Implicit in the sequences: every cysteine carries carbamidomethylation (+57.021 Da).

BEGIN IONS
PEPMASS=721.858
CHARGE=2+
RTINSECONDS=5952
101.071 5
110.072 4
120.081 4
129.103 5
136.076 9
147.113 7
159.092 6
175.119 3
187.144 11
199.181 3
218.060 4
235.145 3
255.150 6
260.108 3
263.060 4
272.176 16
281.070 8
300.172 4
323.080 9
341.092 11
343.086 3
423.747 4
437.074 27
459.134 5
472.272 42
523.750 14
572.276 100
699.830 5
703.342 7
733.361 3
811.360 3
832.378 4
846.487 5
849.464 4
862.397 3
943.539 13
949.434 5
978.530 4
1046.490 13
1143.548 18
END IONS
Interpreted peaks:
101.071  immonium Q
129.103  y1-H2O
147.113  y1
159.092  immonium W
272.176  a2
300.172  b2
523.750  y10++
572.276  y11++
733.361  y7
862.397  y8
949.434  y9
1046.490  y10
1143.548  y11
Best hit: WLPPSEAGSQGWK - 99%
PTMs: none
Molecular formula: C67H95N17O19
Cleavages seen: 6 of 12
Taxon: Gallus gallus

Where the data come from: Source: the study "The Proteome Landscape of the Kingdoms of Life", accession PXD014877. Sample conditions: organism: Gallus gallus; fraction: high-pH fraction 7. The digesting enzyme was trypsin. The measurements used Q Exactive as the mass spectrometer and HCD for fragmentation.